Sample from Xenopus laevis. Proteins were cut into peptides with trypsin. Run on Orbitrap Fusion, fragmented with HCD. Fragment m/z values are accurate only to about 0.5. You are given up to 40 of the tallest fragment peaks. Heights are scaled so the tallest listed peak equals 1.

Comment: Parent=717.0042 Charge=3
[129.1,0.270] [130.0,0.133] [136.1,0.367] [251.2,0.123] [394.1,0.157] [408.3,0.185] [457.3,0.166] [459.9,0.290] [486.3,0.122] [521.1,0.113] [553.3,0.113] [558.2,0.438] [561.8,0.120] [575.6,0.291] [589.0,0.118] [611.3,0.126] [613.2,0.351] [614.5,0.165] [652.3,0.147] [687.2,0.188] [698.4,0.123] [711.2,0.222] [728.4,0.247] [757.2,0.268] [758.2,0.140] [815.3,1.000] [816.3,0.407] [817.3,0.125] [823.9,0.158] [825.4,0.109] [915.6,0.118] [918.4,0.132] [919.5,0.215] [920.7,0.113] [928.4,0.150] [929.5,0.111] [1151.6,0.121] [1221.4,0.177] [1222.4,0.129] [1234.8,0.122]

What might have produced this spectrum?
AFTHTAQYDDAISDYFRK (0.99)

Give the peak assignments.
y1-18 (129.1) | Imm-Y (136.1) | y6^2 (408.3) | b4 (457.3) | b5 or y9^2 (558.2) | b10^2 (575.6) | b11^2 or b6-18 (611.3) | y4 (613.2) | y5 (728.4) | b7 (757.2) | b7 M+1 (758.2) | y6 (815.3) | y6 M+1 (816.3) | y15^2 (915.6) | y7 (928.4) | y7 M+1 (929.5) | b11 (1221.4) | b11 M+1 (1222.4)

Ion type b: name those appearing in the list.
b4, b7, b10 and b11.

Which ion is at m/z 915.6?
mz=915.6; ion=y15^2; description=the last 15 residues (HTAQYDDAISDYFRK), charge 2+

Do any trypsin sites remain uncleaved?
1 (after R17).